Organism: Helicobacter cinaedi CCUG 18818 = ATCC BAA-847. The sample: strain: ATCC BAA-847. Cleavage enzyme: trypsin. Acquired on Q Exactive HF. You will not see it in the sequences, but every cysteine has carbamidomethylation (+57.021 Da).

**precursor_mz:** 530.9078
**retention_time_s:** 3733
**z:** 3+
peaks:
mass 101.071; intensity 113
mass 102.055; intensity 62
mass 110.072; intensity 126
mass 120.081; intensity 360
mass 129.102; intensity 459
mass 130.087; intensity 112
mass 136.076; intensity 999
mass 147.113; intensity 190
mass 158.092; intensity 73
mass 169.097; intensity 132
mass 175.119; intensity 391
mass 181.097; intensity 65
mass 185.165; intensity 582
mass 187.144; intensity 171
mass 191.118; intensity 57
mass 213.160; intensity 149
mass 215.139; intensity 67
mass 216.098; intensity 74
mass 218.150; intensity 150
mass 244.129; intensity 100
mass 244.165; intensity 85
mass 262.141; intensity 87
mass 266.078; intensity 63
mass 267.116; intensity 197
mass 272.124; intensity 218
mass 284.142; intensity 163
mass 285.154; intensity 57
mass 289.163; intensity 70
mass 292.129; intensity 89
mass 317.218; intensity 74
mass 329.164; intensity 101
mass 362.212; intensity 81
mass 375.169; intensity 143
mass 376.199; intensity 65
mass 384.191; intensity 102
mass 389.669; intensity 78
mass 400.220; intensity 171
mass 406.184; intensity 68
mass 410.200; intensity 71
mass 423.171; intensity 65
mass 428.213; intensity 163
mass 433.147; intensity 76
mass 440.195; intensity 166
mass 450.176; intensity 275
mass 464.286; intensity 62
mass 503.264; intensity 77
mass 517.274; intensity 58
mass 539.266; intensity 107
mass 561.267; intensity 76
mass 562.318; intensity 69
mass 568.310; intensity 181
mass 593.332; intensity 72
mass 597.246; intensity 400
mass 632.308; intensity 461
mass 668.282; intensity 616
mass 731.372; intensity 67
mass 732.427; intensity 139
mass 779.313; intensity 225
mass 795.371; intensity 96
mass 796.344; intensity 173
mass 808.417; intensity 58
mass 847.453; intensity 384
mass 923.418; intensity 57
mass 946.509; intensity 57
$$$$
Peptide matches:
1. KM(ox)DLGAYQAFCDR | 0.99
Modifications: oxidation on M2 | Monoisotopic mass: 1589.6966 Da | Bonds covered: 7 of 12 | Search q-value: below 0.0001 | Observed mass: 1589.702 Da
Labelled peaks: 101.071 = immonium Q; 120.081 = immonium F; 136.076 = immonium Y; 158.092 = y1-NH3+; 175.119 = y1+; 292.129 = YQ internal; 433.147 = y3-NH3+; 450.176 = y3+; 561.267 = b5+; 568.310 = b6-CH4SO+; 597.246 = y4+; 632.308 = b6+; 668.282 = y5+; 731.372 = b7-CH4SO+; 779.313 = y6-NH3+; 795.371 = b7+; 796.344 = y6+